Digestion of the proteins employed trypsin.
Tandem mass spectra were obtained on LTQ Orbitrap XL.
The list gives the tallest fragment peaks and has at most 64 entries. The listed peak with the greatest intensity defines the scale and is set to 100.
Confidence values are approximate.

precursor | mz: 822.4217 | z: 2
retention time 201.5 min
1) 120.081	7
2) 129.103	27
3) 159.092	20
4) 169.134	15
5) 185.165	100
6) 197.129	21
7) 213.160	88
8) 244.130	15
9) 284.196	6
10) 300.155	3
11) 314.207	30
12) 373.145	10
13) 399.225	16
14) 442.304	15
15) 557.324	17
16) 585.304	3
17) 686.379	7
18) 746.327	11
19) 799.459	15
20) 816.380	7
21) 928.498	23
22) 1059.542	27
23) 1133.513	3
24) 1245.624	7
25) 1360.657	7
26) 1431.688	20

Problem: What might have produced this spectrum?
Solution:
1) VLADWMELEDKPVV | confident, 99%

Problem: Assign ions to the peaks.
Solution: 159.092 [imm. W] | 169.134 [internal PV-CO] | 185.165 [a2] | 197.129 [internal PV] | 213.160 [b2] | 244.130 [internal DK] | 284.196 [b3] | 300.155 [internal LAD] | 314.207 [y3] | 399.225 [b4] | 442.304 [y4] | 557.324 [y5] | 585.304 [b5] | 686.379 [y6] | 799.459 [y7] | 928.498 [y8] | 1059.542 [y9] | 1245.624 [y10] | 1360.657 [y11] | 1431.688 [y12]

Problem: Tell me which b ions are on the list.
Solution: b2, b3, b4 and b5.

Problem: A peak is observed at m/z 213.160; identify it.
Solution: That's b2 at m/z 213.160, in other words the first 2 residues (VL), charge 1+.

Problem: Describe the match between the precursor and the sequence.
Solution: The theoretical m/z is 822.4211, which gives an error of +0.7 ppm.

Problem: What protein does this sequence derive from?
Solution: Probable GTP-binding protein EngB (engB, Q88RK5), residues 197 to 210.